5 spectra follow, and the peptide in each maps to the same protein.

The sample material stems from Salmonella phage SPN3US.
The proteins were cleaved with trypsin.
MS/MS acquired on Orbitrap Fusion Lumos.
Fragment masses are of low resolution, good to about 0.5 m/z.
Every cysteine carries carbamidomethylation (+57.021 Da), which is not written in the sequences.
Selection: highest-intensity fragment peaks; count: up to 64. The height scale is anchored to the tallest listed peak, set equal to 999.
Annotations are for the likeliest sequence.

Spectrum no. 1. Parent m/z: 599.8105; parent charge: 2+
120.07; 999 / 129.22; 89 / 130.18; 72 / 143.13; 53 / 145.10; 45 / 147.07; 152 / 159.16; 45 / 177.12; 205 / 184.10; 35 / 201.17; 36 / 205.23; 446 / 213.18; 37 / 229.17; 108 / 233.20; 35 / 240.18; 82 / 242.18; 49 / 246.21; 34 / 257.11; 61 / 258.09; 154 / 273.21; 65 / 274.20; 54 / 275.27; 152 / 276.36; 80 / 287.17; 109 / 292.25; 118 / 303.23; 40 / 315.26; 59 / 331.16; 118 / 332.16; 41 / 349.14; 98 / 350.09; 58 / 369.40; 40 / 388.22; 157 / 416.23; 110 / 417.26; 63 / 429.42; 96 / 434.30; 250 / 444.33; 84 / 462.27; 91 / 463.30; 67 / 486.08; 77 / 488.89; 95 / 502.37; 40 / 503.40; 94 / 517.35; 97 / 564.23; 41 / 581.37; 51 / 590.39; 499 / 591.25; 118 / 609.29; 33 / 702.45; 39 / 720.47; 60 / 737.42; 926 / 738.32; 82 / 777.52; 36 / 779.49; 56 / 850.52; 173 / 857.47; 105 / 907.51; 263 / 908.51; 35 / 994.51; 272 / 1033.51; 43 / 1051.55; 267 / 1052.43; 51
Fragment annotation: y1 = 147.07, a2 = 177.12, b2 = 205.23, y2-H2O = 257.11, y2-NH3 = 258.09, y2 = 275.27, b3 = 292.25, b4-H2O = 331.16, b4 = 349.14, y6++ = 369.40, y3 = 388.22, a5 = 434.30, b5-H2O = 444.33, b5 = 462.27, y9-H2O++ = 488.89, y4 = 503.40, y10-H2O++ = 517.35, a6 = 581.37, y5 = 590.39, y5 isotope = 591.25, b6 = 609.29, y6-NH3 = 720.47, y6 = 737.42, y6 isotope = 738.32, y7 = 850.52, y8 = 907.51, y8 isotope = 908.51, y9 = 994.51, y10-H2O = 1033.51, y10 = 1051.55
Match: FGSGLFSDLQK (high)

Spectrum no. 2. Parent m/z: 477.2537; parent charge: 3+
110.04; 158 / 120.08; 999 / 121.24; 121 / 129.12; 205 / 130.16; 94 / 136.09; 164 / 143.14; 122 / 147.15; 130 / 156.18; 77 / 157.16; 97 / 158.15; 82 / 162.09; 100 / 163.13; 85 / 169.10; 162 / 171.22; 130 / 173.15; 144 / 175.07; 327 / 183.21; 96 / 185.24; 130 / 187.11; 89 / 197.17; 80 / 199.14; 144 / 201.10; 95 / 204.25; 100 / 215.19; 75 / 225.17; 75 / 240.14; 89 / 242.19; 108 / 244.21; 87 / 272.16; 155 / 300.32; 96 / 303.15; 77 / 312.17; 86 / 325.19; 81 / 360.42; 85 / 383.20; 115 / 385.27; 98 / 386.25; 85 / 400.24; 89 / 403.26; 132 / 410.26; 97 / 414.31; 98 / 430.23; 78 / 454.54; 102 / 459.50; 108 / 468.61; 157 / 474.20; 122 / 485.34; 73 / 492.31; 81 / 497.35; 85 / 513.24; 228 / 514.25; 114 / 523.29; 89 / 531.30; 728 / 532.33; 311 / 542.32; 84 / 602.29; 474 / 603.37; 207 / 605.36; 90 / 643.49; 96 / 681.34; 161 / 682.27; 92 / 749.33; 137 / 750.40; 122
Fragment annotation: imm F = 120.08, y1 = 175.07, b2-NH3 = 225.17, b2 = 242.19, y3 = 403.26, y9++ = 459.50, y4 = 474.20, a5 = 485.34, b5 = 513.24, y5 = 531.30, y5 isotope = 532.33, y6 = 602.29, y6 isotope = 603.37, b7 = 681.34, b7 isotope = 682.27, y7 = 749.33
Match: LQDGVPAFAGALDR (high)

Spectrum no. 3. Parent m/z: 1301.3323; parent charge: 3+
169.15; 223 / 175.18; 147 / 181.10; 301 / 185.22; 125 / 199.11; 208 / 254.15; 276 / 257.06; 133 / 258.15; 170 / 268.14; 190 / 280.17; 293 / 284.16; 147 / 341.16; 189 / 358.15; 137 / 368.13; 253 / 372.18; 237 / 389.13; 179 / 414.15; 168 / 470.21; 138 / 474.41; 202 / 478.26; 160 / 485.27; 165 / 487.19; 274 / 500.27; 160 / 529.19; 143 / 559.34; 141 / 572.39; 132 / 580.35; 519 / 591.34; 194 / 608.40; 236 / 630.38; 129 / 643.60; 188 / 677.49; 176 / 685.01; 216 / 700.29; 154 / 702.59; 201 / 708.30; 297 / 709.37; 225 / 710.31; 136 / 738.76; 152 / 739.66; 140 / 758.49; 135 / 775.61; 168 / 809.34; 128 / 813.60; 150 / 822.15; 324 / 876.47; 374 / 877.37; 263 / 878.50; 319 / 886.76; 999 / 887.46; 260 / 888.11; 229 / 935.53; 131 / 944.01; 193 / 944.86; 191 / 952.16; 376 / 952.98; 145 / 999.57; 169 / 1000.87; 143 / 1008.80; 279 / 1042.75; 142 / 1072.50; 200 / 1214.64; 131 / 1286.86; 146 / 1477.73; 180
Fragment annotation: b2 = 254.15, b3 = 368.13, y4 = 478.26, b9++ = 487.19, b11++ = 572.39, b5 = 580.35, y5 = 591.34, b13++ = 643.60, b6 = 708.30, b16++ = 822.15, b8 = 876.47, b8 isotope = 877.37, b17++ = 886.76, y17++ = 887.46, y18++ = 944.01, b18++ = 952.16, b19-H2O++ = 999.57, y19++ = 1000.87, b19++ = 1008.80, b10 = 1072.50, b12 = 1214.64
Match: RPNPDQPAPVAAATQQEMILPTVPDDATSDAIIM[Oxidation]AIK (high)

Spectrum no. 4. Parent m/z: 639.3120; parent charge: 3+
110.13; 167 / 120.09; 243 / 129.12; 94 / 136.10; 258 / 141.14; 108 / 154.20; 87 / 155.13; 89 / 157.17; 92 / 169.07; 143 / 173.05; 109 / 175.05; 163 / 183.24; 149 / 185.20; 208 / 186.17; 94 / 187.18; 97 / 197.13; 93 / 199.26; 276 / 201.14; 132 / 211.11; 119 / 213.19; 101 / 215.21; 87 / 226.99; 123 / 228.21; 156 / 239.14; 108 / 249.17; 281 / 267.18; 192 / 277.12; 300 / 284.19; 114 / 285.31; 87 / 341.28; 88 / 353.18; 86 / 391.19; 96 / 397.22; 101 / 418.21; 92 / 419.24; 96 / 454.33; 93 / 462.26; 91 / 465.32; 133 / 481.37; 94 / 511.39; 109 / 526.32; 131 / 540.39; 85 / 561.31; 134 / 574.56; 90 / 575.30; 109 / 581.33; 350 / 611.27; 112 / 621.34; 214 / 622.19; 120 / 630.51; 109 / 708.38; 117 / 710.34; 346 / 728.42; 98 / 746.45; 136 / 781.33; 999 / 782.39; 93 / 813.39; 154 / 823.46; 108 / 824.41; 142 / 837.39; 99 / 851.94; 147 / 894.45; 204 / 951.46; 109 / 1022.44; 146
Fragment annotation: imm F = 120.09, imm Y = 136.10, y1 = 175.05, a2 = 249.17, b2 = 277.12, y6++ = 391.19, y3 = 418.21, y9++ = 540.39, b5 = 561.31, y4 = 581.33, b6 = 708.38, y5 = 710.34, y6 = 781.33, y6 isotope = 782.39, b7 = 837.39, y7 = 894.45, b8 = 951.46, b9 = 1022.44
Match: IYVGQFENAIAEYNER (high)

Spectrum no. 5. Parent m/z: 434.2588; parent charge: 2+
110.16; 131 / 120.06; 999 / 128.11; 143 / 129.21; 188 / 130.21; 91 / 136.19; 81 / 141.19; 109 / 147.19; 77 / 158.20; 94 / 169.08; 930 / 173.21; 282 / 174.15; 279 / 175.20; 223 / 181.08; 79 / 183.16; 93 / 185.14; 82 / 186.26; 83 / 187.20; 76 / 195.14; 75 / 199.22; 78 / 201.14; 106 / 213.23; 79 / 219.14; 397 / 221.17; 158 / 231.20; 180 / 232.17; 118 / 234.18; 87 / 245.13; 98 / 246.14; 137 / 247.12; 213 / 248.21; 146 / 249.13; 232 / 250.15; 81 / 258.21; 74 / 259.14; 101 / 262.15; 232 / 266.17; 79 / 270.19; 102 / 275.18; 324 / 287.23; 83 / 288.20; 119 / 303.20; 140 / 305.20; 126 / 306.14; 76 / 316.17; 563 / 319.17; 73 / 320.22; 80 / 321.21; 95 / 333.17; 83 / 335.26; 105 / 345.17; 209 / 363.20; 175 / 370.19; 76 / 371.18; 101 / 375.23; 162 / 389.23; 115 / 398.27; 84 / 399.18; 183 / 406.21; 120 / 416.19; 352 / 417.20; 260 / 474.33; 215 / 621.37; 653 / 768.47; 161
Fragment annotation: imm F = 120.06, a2 = 219.14, y2-NH3 = 245.13, b2 = 247.12, y2 = 262.15, y3 = 375.23, y4 = 474.33, y5 = 621.37, y6 = 768.47
Match: VFFVLSR (high)

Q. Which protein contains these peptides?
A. Uncharacterized protein (SPN3US_0039, G5DED2).

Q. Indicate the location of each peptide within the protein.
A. RPNPDQPAPVAAATQQEMILPTVPDDATSDAIIMAIK (14-50), LQDGVPAFAGALDR (243-256), FGSGLFSDLQK (431-441), IYVGQFENAIAEYNER (580-595), VFFVLSR (633-639).

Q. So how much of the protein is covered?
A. 85/656 residues (13%).